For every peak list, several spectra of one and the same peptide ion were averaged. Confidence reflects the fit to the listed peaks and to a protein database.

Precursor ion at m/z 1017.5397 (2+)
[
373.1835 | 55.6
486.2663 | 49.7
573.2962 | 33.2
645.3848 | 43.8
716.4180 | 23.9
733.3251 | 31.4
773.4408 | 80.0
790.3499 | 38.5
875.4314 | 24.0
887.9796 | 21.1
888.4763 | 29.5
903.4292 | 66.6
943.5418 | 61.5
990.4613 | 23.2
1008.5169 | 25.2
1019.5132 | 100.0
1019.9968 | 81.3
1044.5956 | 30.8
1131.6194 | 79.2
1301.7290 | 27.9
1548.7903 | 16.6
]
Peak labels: 373.18 b3; 486.27 b4; 573.30 b5; 645.38 y6; 716.42 y7; 733.33 b6; 773.44 y8; 790.35 b7; 875.43 a8; 887.98 y18++; 888.48 y18++ 13C; 903.43 b8; 943.54 y10; 990.46 b9; 1008.52 prec-H2O++; 1044.60 y11; 1131.62 y12; 1301.73 y14; 1548.79 y16
Peptide: VC(+57.02)ILSC(+57.02)GISTGLGATLNVAK [very high, 99%]
Backbone bonds with an ion: 12 of 19
Organism: Zea mays
Order not shown by the fragments: V1-C2, G11-L12, T15-K20

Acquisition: The sample analysed here came from Zea mays. The fragments were produced by CID.